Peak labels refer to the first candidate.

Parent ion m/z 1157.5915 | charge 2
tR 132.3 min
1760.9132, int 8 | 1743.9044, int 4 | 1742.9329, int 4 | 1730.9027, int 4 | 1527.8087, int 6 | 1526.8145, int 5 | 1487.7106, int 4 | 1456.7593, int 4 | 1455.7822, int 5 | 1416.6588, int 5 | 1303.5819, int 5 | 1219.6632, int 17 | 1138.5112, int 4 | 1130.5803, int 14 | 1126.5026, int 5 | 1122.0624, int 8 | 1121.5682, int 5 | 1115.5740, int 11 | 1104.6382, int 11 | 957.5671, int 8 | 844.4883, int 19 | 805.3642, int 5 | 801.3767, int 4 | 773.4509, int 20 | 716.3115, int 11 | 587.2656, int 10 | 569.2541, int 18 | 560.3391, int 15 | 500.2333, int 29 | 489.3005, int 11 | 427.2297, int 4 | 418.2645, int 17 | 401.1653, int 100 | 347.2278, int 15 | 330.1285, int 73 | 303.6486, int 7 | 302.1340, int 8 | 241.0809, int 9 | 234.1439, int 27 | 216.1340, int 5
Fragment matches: 234.1439: y2 +SK | 347.2278: y3 +I | 418.2645: y4 +A | 489.3005: y5 +A | 560.3391: y6 +A | 773.4509: y9 +GGV | 844.4883: y10 +A | 957.5671: y11 +L | 1104.6382: y12 +F | 1219.6632: y13 +D | 216.1340: y2-H2O
Ranking:
#1 M(ox)TDAAVSFAK(cam)DFLAGGVAAAISK | 30%
#2 (cam)-M(ox)TDAAVSFAKDFLAGGVAAAISK | 5%
Precursor neutral mass: 2313.168 Da

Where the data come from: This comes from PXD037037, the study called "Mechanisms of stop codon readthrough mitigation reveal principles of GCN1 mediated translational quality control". The study's record names Caenorhabditis elegans and Homo sapiens. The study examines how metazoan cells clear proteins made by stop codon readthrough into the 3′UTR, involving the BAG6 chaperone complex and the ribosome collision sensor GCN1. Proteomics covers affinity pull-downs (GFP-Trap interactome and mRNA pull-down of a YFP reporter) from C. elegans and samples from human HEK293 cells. Proteins were subjected to digestion with trypsin. Peptides were fragmented with HCD and the spectra were recorded on Q Exactive HF.